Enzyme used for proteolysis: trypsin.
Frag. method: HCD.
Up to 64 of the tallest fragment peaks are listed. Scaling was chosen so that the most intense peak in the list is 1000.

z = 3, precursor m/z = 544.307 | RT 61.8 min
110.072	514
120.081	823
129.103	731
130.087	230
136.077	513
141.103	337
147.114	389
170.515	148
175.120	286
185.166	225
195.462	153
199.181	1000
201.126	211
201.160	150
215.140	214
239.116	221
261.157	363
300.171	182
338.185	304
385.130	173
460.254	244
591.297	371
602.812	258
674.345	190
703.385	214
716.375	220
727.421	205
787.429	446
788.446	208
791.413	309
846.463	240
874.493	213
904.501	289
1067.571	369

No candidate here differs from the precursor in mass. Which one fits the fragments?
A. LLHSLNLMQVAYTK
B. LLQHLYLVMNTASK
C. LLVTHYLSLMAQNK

The answer is C.

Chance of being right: 99%
Peak labels: immonium H (110.072), y1-H2O (129.103), y1-NH3 (130.087), immonium Y (136.077), y1 (147.114), a2 (199.181), int. VT (201.126), int. TH (239.116), y2 (261.157), int. VTH (338.185), y4 (460.254), y5 (591.297), y10++ (602.812), b6 (727.421), y7 (791.413), y8 (904.501), y9 (1067.571)